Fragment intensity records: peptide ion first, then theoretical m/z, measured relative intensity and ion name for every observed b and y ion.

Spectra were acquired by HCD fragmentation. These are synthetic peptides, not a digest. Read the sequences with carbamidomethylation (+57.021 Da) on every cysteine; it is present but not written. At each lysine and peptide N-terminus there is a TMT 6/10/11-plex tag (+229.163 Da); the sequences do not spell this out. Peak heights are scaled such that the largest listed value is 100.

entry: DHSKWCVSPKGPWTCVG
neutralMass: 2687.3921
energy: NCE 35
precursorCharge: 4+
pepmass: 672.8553
mass: [175.108, 241.632, 285.148, 309.520, 335.138, 345.197, 371.547, 424.890, 436.186, 457.913, 463.777, 482.256, 486.924, 519.275, 556.816, 569.288, 636.832, 638.361, 657.368, 686.366, 689.719, 729.882, 751.745, 785.428, 838.771, 957.037, 985.548, 1133.598, 1230.650, 1458.756]
height: [29, 4, 5, 8, 15, 47, 17, 52, 5, 24, 48, 11, 42, 1, 30, 6, 50, 91, 100, 34, 9, 31, 38, 23, 9, 2, 2, 2, 2, 2]
assignment: ["y2", "b2 2+", "b3 2+", "b4 3+", "y3", "b1", "b5 3+", "b6 3+", "y4", "b7 3+", "b4 2+", "b2", "b8 3+", "b9 3+", "b5 2+", "b3", "b6 2+", "b10 3+", "b11 3+", "b7 2+", "b12 3+", "b8 2+", "b13 3+", "b14 3+", "b15 3+", "b10 2+", "b11 2+", "y8", "y9", "b8"]

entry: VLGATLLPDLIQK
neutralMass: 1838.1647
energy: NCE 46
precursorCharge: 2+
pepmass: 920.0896
mass: [329.239, 376.276, 442.323, 499.344, 504.334, 570.381, 617.418, 671.429, 730.502, 784.513, 845.529, 897.597, 942.582, 1055.666, 1109.677]
height: [100, 35, 37, 46, 29, 47, 9, 54, 9, 18, 1, 7, 9, 1, 2]
assignment: ["b1", "y1", "b2", "b3", "y2", "b4", "y3", "b5", "y4", "b6", "y5", "b7", "y6", "y7", "b9"]

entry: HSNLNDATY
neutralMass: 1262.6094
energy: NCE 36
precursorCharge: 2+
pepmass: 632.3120
mass: [182.081, 283.129, 341.198, 367.229, 398.219, 454.261, 455.733, 491.251, 568.304, 681.388, 795.431, 910.458, 981.495, 1082.543]
height: [23, 21, 23, 24, 22, 16, 100, 6, 55, 30, 22, 62, 17, 2]
assignment: ["y1", "y2", "b4 2+", "b1", "b5 2+", "b2", "b6 2+", "b7 2+", "b3", "b4", "b5", "b6", "b7", "b8"]

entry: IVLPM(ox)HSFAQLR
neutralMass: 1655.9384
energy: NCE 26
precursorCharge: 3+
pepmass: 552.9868
mass: [175.119, 288.203, 343.254, 416.262, 429.733, 442.323, 468.781, 487.299, 512.297, 551.777, 555.407, 585.831, 608.319, 621.349, 634.367, 652.460, 657.853, 685.379, 721.399, 741.921, 799.495, 858.458, 1005.493, 1102.546]
height: [9, 3, 4, 6, 48, 17, 43, 22, 61, 47, 94, 7, 2, 7, 70, 2, 3, 8, 100, 5, 41, 45, 5, 2]
assignment: ["y1", "y2", "b1", "y3", "y7 2+", "b2", "b6 2+", "y4", "b7 2+", "y9 2+", "b3", "b8 2+", "y10 2+", "b9 2+", "y5", "b4", "y11 2+", "b10 2+", "y6", "b11 2+", "b5", "y7", "y8", "y9"]